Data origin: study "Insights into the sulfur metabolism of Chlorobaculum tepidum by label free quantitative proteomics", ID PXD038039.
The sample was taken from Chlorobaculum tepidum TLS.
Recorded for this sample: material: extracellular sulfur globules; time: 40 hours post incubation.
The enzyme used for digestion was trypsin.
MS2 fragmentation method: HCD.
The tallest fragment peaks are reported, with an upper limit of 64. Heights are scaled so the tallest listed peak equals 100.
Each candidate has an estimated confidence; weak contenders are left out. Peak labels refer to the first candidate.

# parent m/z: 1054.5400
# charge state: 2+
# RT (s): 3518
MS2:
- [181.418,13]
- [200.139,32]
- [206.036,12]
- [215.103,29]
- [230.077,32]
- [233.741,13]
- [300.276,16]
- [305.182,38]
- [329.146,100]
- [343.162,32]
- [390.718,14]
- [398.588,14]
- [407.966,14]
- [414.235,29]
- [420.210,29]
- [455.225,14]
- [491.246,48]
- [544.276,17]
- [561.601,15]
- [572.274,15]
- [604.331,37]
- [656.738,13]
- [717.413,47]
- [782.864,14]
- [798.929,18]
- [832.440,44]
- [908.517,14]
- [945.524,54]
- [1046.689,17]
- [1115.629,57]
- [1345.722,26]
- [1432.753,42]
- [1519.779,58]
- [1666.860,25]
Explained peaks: 329.15 -> b3; 1519.78 -> y15; 1115.63 -> y11; 945.52 -> y9; 491.25 -> y5; 717.41 -> y7; 832.44 -> y8; 1432.75 -> y14; 305.18 -> y3; 604.33 -> y6; 230.08 -> int. DN; 343.16 -> int. DNL; 420.21 -> y4; 215.10 -> b2; 1345.72 -> y13; 1666.86 -> y16; 572.27 -> b5-NH3
Peptide call: VDNLFSSTEGIIDLLADGTK - very strong
Modifications: none; Error: -1.4 ppm; Bonds covered: 14 of 19; Source protein: arsenite-transporting ATPase (CT0980, Q8KDR5); Organism: Chlorobaculum tepidum; Measured neutral mass: 2107.065 Da; Stretches of unproven order: V1-D2, T8-E9, G10-I11, G18-K20